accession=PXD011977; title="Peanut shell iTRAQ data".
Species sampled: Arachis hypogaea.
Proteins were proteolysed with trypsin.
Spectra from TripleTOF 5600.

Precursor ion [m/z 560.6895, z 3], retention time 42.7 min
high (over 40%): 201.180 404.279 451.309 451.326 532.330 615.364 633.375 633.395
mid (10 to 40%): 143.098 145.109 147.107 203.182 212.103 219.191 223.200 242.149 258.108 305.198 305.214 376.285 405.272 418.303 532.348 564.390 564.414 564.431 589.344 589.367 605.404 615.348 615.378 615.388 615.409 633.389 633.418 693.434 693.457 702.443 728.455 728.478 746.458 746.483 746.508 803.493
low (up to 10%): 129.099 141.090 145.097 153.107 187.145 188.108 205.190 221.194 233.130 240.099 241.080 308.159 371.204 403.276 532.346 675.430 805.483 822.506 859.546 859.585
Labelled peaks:
451.326 y1 +K[+304.2054]
693.434 y3 +EI
404.279 b1 +[+304.2054]-V
532.346 b2 +Q
633.389 b3 +T
746.483 b4 +L
859.546 b5 +L
675.430 y3-H2O
803.493 y4-H2O
615.378 b3-H2O
728.455 b4-H2O
376.285 a1
605.404 a3
305.214 cleaved tag
Plausible peptides: {"[+304.2054]-VQTLLQEIK[+304.2054]": "99%"}
Error: +1.4 ppm
Matched intensity: 27%
Cleavages seen: 7 of 8
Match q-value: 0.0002
Observed mass: 1679.047 Da
Stretches of unproven order: E7-I8